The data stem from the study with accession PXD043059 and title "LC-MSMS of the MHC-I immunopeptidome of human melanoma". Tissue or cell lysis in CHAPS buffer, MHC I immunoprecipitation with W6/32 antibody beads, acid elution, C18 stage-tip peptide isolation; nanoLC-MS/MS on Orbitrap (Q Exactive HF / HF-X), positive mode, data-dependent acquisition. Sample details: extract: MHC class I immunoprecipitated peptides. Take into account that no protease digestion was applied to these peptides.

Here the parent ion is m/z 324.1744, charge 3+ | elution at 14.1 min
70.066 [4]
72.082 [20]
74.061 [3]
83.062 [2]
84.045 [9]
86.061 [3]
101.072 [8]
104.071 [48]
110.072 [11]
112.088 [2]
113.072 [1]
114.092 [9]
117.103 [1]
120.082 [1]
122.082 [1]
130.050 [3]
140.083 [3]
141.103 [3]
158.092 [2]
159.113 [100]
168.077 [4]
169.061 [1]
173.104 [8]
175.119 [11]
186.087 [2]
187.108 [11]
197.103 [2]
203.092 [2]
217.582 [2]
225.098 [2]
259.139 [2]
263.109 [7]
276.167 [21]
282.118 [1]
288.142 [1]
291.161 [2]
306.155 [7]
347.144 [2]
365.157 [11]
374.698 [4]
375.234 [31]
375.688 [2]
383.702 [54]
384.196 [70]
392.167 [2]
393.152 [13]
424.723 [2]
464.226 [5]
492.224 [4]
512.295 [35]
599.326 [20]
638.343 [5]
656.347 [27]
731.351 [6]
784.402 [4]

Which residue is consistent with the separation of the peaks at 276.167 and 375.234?
They sit 99.067 apart, and that matches valine (V) (residue mass 99.068).

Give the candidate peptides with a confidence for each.
SVQGSHVTR
How sure: firm, 99%

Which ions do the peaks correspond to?
175.119 (y1 +R), 276.167 (y2 +T), 375.234 (y3 +V), 512.295 (y4 +H), 599.326 (y5 +S), 656.347 (y6 +G), 784.402 (y7 +Q), 187.108 (b2 +SV), 158.092 (y1-NH3), 259.139 (y2-NH3), 291.161 (y5-H2O(2+)), 638.343 (y6-H2O), 383.702 (y7-H2O(2+)), 384.196 (y7-NH3(2+)), 159.113 (a2), 186.087 (internal-QG), 197.103 (internal-SH-CO), 225.098 (internal-SH), 282.118 (internal-GSH), 72.082 (imm. V), 74.061 (imm. T), 84.045 (imm. Q-NH3), 101.072 (imm. Q), 110.072 (imm. H), 112.088 (imm. R-NH3)

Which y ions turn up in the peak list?
y1, y2, y3, y4, y5, y6 and y7.